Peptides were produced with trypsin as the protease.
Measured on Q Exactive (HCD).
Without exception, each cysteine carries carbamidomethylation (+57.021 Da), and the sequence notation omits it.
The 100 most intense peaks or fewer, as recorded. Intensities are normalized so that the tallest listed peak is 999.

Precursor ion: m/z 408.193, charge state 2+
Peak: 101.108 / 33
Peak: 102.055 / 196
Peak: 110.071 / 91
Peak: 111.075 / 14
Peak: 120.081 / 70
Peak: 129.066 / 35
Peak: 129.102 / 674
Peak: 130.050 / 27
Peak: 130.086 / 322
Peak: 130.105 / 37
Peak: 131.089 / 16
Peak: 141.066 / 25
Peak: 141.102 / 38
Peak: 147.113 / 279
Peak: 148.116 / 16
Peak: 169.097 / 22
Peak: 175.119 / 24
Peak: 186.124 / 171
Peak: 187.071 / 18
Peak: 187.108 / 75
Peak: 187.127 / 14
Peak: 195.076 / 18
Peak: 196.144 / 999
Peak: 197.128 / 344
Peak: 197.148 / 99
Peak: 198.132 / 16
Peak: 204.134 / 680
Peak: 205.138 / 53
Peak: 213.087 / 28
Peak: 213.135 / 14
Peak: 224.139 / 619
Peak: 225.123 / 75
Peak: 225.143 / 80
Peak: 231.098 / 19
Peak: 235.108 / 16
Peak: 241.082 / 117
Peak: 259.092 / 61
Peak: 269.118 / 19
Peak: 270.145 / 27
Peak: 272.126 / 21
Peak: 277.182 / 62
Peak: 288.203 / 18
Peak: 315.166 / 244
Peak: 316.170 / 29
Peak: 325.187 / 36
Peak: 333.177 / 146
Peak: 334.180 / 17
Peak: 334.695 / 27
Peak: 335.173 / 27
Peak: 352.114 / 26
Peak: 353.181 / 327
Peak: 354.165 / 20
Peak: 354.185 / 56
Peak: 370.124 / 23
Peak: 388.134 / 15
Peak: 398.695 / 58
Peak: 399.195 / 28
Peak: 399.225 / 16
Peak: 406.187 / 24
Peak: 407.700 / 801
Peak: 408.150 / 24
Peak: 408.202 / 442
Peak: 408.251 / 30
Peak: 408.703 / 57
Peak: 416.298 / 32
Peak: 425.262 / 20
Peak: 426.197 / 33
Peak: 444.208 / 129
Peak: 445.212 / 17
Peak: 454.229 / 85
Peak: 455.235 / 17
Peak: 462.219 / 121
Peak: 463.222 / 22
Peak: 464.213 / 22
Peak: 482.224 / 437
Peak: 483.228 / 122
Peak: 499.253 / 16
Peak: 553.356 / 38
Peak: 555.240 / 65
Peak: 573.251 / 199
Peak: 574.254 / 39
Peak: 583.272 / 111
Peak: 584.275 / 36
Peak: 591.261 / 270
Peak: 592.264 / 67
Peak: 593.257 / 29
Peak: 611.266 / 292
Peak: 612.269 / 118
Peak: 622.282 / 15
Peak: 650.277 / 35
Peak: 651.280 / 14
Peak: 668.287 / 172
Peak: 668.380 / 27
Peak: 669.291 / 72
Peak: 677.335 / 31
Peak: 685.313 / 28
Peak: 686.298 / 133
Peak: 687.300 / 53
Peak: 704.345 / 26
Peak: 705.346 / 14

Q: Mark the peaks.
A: 147.113 [y1], 204.134 [y2], 333.177 [y3], 462.219 [y4], 591.261 [y5], 704.345 [y6], 225.123 [b2], 354.165 [b3], 129.102 [y1-H2O], 130.086 [y1-NH3], 186.124 [y2-H2O], 187.108 [y2-NH3], 315.166 [y3-H2O], 444.208 [y4-H2O], 573.251 [y5-H2O], 197.128 [a2], 370.124 [int(EEE-H2O)], 388.134 [int(EEE)], 101.108 [immonium K], 102.055 [immonium E], 130.105 [y1-H2O iso1], 131.089 [y1-NH3 iso1], 148.116 [y1 iso1], 187.127 [y2-H2O iso1], 198.132 [a2 iso1], 205.138 [y2 iso1], 316.170 [y3-H2O iso1], 334.180 [y3 iso1], 445.212 [y4-H2O iso1], 463.222 [y4 iso1], 574.254 [y5-H2O iso1], 592.264 [y5 iso1], 705.346 [y6 iso1]

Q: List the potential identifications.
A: (-17.03)-QLEEEGK
Conf.: almost certain, 99%
Runners-up: nothing close

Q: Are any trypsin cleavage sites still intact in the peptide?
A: Zero missed sites.